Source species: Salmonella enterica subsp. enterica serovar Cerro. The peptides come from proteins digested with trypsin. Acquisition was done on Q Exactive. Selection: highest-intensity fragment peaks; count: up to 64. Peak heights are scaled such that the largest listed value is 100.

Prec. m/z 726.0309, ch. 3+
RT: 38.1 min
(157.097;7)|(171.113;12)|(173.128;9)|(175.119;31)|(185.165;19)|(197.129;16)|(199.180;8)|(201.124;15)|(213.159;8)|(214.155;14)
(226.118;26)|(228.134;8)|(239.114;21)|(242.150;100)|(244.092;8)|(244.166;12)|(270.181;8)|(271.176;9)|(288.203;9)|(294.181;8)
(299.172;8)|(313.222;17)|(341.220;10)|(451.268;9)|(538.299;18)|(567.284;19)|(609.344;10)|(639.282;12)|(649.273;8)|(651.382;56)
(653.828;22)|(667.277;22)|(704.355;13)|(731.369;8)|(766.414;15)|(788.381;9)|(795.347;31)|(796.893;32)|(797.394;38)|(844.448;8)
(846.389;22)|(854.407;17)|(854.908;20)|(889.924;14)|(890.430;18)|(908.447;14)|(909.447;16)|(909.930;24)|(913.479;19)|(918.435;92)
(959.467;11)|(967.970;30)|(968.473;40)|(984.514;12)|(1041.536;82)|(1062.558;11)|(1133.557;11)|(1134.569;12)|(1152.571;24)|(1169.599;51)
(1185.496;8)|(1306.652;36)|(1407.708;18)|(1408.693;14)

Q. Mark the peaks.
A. 175.119 = y(1), 288.203 = y(2), 451.268 = y(3), 538.299 = y(4), 651.382 = y(5), 766.414 = y(6), 913.479 = y(7), 984.514 = y(8), 1041.536 = y(9), 1169.599 = y(10), 1306.652 = y(11), 653.828 = y(11)++, 1407.708 = y(12), 704.355 = y(12)++, 796.893 = y(14)++, 854.407 = y(15)++, 889.924 = y(16)++, 918.435 = y(17)++, 967.970 = y(18)++, 242.150 = b(3), 341.220 = b(4), 271.176 = y(2)-NH3, 1152.571 = y(10)-NH3, 788.381 = y(14)-NH3++, 909.930 = y(17)-NH3++, 959.467 = y(18)-NH3++, 214.155 = a(3), 313.222 = a(4), 157.097 = internal VG, 171.113 = internal GI, 173.128 = internal LS-CO, 185.165 = internal IV-CO, 201.124 = internal LS, 213.159 = internal IV, 228.134 = internal VGA, 239.114 = internal TH, 244.092 = internal GAD, 270.181 = internal GIV, 797.394 = y(14)++ iso1, 854.908 = y(15)++ iso1, 890.430 = y(16)++ iso1, 968.473 = y(18)++ iso1

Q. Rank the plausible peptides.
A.
#1 AGIVGADGQTHQGAFDLSYLR [0.99]

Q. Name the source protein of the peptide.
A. 1-deoxy-D-xylulose-5-phosphate synthase (dxs, Q8ZRD1, Salmonella typhimurium), residues 421 to 441 (shared; other genes: 2).

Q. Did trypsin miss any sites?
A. Count: 0.